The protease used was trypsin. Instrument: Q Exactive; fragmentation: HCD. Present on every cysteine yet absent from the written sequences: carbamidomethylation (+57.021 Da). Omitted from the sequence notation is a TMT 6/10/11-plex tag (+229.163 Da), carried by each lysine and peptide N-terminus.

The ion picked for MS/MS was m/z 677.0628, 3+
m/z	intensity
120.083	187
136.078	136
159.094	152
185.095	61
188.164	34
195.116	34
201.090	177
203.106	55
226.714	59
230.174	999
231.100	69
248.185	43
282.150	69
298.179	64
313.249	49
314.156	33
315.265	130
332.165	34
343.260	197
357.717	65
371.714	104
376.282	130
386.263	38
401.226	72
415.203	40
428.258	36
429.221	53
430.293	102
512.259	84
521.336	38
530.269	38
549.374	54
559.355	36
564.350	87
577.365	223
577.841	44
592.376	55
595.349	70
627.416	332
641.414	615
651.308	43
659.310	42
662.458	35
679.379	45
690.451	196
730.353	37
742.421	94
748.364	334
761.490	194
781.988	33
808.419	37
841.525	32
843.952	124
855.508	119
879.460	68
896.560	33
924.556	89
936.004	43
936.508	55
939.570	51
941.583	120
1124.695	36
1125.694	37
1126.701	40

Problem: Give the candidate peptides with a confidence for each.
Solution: ISFIAYKPPSFTEA
Estimated probability: 99%

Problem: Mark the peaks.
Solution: y6 (651.308) | y7 (748.364) | b1 (343.260) | b2 (430.293) | b3 (577.365) | b4 (690.451) | b5 (761.490) | b6 (924.556) | b7++ (641.414) | b10++ (781.988) | y2-H2O (201.090) | y7-H2O (730.353) | b3-H2O (559.355) | a1 (315.265) | a3 (549.374) | a4 (662.458) | a6 (896.560) | int(PS) (185.095) | int(PP) (195.116) | int(TE-CO) (203.106) | int(TE) (231.100) | int(PPS) (282.150) | int(PSF-H2O) (314.156) | int(PSF) (332.165) | int(PPSF) (429.221) | int(YK) (521.336) | int(PPSFT) (530.269) | int(AYK) (592.376) | int(PPSFTE) (659.310) | imm. F (120.083) | imm. Y (136.078) | whole tag (230.174)

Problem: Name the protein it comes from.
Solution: Ribulose bisphosphate carboxylase small subunit 2B, chloroplastic (RBCS-2B, P10797), residues 168 to 181; it is shared, with other genes numbering 3.

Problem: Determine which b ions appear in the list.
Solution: b1, b2, b3, b4, b5, b6, b7 and b10.

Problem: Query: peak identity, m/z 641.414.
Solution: For m/z 641.414, the assignment is b7++: the first 7 residues (ISFIAYK), charge 2+.